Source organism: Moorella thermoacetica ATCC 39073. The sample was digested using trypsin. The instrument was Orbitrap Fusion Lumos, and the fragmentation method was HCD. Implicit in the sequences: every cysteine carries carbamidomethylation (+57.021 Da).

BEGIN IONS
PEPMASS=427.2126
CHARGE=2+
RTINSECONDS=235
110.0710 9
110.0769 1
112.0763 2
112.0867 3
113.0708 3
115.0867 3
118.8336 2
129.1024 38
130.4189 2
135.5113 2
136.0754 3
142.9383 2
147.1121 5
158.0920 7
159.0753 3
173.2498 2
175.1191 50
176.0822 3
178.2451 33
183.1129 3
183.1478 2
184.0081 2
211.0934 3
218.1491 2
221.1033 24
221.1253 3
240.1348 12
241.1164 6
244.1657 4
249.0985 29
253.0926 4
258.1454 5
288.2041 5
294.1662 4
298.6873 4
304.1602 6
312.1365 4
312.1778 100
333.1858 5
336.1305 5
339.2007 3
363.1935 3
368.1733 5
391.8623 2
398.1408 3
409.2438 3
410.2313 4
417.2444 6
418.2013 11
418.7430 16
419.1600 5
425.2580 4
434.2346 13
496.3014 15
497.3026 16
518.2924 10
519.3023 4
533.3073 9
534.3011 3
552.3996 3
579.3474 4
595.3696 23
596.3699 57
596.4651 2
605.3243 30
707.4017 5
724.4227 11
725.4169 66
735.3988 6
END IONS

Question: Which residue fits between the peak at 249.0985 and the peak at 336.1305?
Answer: The peaks are 87.0320 apart, matching serine (S) with residue mass 87.0320.

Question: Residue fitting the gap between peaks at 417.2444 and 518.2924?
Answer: The observed gap, 101.0480, agrees with the residue mass of threonine (T), 101.0477.

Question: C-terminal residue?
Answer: Arginine, written R.

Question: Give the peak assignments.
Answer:
110.0710: immonium H
112.0867: immonium R-NH3
158.0920: y1-NH3+
175.1191: y1+
221.1033: a2+
249.0985: b2+
304.1602: y2+
336.1305: b3+
417.2444: y3+
418.2013: precursor-H2O++
419.1600: b4-H2O+
518.2924: y4+
605.3243: y5+

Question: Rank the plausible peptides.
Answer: (pyro)-QHSTLER
Estimated confidence: 0.99

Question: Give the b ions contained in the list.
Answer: b2 and b3.

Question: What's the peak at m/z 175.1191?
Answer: m/z 175.1191 is y1+: the last residue (R), charge 1+.

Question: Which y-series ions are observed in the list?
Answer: y1, y2, y3, y4 and y5.

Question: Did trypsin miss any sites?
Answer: No site was missed.